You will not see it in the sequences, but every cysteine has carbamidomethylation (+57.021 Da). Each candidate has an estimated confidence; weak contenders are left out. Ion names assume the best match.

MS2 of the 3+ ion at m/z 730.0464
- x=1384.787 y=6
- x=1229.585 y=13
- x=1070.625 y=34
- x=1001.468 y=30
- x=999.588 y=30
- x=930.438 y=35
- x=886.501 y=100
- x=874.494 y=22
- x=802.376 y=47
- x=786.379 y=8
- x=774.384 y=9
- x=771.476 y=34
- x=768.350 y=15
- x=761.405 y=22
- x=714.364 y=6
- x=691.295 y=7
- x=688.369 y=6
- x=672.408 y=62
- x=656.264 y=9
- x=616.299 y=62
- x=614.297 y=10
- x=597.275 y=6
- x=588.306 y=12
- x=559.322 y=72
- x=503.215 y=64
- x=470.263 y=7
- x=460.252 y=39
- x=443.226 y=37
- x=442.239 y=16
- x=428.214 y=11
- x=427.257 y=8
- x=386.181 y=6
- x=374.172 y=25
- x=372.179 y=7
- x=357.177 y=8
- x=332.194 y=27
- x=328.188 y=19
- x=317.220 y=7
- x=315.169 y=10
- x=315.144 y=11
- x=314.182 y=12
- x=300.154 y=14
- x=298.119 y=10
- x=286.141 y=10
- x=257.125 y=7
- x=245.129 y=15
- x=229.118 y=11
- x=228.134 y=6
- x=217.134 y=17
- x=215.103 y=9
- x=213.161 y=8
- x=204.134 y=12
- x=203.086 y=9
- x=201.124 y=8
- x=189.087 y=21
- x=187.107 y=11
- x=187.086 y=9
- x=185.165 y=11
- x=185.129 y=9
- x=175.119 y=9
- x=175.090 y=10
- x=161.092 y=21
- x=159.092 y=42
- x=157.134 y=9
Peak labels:
204.134,y2+
332.194,y3+
460.252,y4+
559.322,y5+
672.408,y6+
771.476,y7+
886.501,y8+
999.588,y9+
1070.625,y10+
189.087,b2+
286.141,b3+
691.295,b6+
187.107,y2-NH3+
314.182,y3-H2O+
315.169,y3-NH3+
442.239,y4-H2O+
443.226,y4-NH3+
161.092,a2+
157.134,internal-AI-CO
185.129,internal-AI
185.165,internal-VL-CO
201.124,internal-ID-CO
213.161,internal-VL
215.103,internal-DV
217.134,internal-PF-CO
228.134,internal-VQ
229.118,internal-ID
245.129,internal-PF
257.125,internal-QQ
300.154,internal-AID
315.144,internal-WQ
328.188,internal-IDV
372.179,internal-EEI
374.172,internal-PFE
386.181,internal-WQA
427.257,internal-DVLV
428.214,internal-QAID
503.215,internal-PFEE
616.299,internal-PFEEI
802.376,internal-PFEEIW
159.092,immonium W
Match: STPFEEIWQAIDVLVQQGK
P(correct): 0.99
Mods: none | Monoisotopic mass: 2187.1212 Da | Error: -1.7 ppm | Intensity explained: 78% | Source protein: General stress protein 69 (yhdN5, A0ABY3Z0L2) | Location: 135-153 | Species: Streptomyces rimosus | Neutral mass: 2187.117 Da | Residues the ladder does not order: S1-T2, F4-E6, I7-Q9, G18-K19

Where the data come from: Sample: Streptomyces rimosus subsp. rimosus. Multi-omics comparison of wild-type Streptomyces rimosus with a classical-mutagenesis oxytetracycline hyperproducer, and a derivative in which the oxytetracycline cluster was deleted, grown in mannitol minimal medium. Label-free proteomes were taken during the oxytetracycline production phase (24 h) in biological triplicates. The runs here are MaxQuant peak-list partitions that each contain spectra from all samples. Sample conditions: material: cells. Proteins were proteolysed with trypsin. Measurements were performed with Q Exactive HF as the instrument. Where isotope peaks gave a fragment's charge, it was converted to its singly charged m/z.